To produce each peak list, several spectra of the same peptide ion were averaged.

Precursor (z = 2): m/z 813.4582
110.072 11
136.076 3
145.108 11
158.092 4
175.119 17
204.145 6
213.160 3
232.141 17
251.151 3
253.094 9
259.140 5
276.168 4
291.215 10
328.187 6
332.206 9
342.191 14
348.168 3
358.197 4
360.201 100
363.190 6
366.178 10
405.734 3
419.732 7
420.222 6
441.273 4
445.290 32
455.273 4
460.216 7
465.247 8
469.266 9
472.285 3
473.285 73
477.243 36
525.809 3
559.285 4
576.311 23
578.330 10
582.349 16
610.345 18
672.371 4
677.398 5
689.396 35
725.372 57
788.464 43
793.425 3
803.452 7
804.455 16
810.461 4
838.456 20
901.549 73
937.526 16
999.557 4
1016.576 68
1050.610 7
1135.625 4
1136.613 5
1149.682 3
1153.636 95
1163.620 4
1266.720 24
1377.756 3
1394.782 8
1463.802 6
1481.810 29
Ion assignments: y1 +R 175.119, y2 +T 276.168, y4 +GS 420.222, y5 +G 477.243, y6 +V 576.311, y7 +L 689.396, y8 +V 788.464, y9 +I 901.549, y10 +D 1016.576, y11 +H 1153.636, y12 +I 1266.720, y13 +Q 1394.782, b1 +[iTRAQ4plex]-S 232.141, b2 +Q 360.201, b3 +I 473.285, b4 +H 610.345, b5 +D 725.372, b6 +I 838.456, b7 +V 937.526, b7++ 469.266, b8 +L 1050.610, b8++ 525.809, b9 +V 1149.682, y1-NH3 158.092, y2-NH3 259.140, y5-NH3 460.216, y6-NH3 559.285, y7-NH3 672.371, y10-NH3 999.557, y11-H2O 1135.625, y11-NH3 1136.613, y13-NH3 1377.756, b2-H2O 342.191, b3-H2O 455.273, a1 204.145, a2 332.206, a3 445.290, a4 582.349, a6 810.461, parent-H2O++ 804.455, int IV 213.160, int IH 251.151, int HD 253.094, int DIV 328.187, int IHD 366.178, int DIVL 441.273, int HDIV 465.247, H immonium 110.072, intact tag 145.108
Call: [iTRAQ4plex]-SQIHDIVLVGGSTR
Assignment confidence: very strong
Other possibilities: none in contention
Chemical formula: C67[13C]3H120N21[15N]O22; Theoretical neutral mass: 1624.9019 Da; Share of listed intensity explained: 90%; Bond coverage: 12 of 13

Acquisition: The specimen is from Plasmodium falciparum. Fragmentation was carried out by HCD.